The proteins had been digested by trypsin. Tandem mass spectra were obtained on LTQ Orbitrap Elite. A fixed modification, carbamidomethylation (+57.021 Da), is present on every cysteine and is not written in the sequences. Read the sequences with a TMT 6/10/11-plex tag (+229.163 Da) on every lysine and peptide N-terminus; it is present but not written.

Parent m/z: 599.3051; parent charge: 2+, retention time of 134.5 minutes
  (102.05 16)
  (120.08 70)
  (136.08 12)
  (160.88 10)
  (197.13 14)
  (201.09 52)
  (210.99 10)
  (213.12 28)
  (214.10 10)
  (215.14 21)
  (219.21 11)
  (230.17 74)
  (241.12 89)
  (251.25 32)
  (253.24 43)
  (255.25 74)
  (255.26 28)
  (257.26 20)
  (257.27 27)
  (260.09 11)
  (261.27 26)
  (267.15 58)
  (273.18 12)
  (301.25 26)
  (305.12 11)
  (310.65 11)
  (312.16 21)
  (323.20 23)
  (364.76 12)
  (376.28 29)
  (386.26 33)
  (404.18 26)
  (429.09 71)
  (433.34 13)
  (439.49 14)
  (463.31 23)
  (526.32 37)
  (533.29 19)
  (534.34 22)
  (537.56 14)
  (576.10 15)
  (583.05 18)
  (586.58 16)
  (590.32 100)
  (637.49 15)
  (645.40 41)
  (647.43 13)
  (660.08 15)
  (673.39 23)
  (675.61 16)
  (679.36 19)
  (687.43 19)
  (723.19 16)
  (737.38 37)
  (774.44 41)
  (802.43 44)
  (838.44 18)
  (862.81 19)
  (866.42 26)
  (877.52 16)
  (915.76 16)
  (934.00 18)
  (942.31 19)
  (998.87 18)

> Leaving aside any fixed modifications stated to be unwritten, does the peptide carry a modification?
Yes. Modification entry: oxidation on M3.

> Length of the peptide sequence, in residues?
9 residues.

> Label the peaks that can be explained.
102.05 [Imm-E] | 120.08 [Imm-F] | 201.09 [y2-H2O] | 230.17 [cleaved tag] | 301.25 [a1] | 386.26 [b2] | 526.32 [b4-CH4SO] | 533.29 [b3] | 590.32 [b4] | 673.39 [b5-CH4SO] | 737.38 [b5] | 802.43 [b6-CH4SO] | 838.44 [a6] | 866.42 [b6]

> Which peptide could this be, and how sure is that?
- VGM[Oxidation]GFELEA 0.98

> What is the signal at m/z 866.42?
The signal at m/z 866.42 corresponds to b6, namely the first 6 residues (VGMGFE), charge 1+.